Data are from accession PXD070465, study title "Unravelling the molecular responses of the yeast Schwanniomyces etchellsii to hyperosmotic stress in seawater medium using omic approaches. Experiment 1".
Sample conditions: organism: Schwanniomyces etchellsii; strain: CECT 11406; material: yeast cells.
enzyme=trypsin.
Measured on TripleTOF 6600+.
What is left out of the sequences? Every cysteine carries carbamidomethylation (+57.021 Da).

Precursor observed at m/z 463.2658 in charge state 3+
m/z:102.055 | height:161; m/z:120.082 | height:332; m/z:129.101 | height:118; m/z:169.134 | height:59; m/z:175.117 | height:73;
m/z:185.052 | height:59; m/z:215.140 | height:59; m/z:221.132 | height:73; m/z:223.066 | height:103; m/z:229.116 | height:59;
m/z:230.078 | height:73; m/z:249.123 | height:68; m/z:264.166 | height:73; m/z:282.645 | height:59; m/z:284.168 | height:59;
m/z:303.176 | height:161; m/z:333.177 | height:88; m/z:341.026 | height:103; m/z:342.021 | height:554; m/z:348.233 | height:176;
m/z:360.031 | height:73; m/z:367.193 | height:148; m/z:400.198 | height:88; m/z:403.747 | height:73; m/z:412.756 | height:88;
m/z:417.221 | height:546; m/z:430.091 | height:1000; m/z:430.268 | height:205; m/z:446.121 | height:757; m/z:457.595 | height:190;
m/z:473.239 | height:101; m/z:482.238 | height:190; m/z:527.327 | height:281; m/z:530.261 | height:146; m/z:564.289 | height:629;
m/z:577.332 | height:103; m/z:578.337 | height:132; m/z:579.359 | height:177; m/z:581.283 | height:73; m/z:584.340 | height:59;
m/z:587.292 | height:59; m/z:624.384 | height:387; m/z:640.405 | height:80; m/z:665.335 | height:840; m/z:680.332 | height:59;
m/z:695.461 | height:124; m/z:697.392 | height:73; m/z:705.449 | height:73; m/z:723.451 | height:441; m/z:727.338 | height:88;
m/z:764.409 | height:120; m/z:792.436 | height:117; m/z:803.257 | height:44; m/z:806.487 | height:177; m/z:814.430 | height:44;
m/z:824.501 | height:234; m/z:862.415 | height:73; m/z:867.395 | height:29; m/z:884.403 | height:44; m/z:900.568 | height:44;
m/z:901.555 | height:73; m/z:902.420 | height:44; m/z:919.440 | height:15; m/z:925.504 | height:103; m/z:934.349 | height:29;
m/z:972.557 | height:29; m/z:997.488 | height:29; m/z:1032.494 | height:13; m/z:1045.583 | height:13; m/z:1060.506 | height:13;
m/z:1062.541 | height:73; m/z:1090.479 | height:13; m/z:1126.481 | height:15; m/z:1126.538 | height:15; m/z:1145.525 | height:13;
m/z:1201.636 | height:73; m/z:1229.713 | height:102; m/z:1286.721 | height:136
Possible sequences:
1) TGLRVPVTFNGAR (99%)
Modified residues: none | Theoretical neutral mass: 1386.7732 Da | Error: +1.7 ppm | Explained intensity: 47% | Neutral mass: 1386.776 Da | Order taken from the database: L3-V5, G11-A12
Peak labels:
m/z 175.12: y1
m/z 303.18: y3
m/z 417.22: y4
m/z 564.29: y5
m/z 282.65: y5²⁺
m/z 665.34: y6
m/z 333.18: y6²⁺
m/z 764.41: y7
m/z 1229.71: y11
m/z 1286.72: y12
m/z 527.33: b5
m/z 264.17: b5²⁺
m/z 624.38: b6
m/z 723.45: b7
m/z 824.50: b8
m/z 412.76: b8²⁺
m/z 400.20: y4-NH3
m/z 705.45: b7-H2O
m/z 806.49: b8-H2O
m/z 403.75: b8-H2O²⁺
m/z 695.46: a7
m/z 457.60: parent-NH3³⁺
m/z 249.12: int(TF)
m/z 120.08: immonium F